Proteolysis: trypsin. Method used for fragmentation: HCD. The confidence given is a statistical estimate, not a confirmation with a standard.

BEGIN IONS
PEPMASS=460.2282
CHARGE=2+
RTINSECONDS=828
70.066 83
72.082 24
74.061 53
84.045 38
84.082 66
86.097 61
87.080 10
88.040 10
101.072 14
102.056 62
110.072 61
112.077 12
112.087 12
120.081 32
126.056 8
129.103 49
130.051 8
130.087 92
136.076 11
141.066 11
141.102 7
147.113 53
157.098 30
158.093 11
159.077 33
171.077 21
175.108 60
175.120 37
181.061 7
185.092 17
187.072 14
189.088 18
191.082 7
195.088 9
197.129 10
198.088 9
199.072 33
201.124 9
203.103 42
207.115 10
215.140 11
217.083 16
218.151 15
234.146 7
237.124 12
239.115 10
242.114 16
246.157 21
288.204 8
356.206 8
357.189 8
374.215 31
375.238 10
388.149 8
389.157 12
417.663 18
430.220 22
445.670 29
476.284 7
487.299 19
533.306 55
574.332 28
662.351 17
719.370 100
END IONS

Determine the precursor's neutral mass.
918.442 Da; that is (m/z − 1.00728) times 2.

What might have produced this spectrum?
ESESLQAR
Reliability: high

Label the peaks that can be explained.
[(102.056, "a1"), (86.097, "L/I immonium"), (84.045, "E-H2O immonium"), (175.120, "y1"), (199.072, "b2-H2O"), (374.215, "y3"), (574.332, "y5"), (246.157, "y2"), (487.299, "y4"), (189.088, "a2"), (217.083, "b2"), (101.072, "Q immonium"), (112.087, "R-NH3 immonium"), (158.093, "y1-NH3"), (356.206, "y3-H2O"), (357.189, "y3-NH3")]

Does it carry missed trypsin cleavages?
None.

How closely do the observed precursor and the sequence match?
The theoretical m/z is 460.2276, which gives an error of +1.3 ppm.

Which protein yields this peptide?
Centromere protein F (CENPF, P49454), residues 2071 to 2078.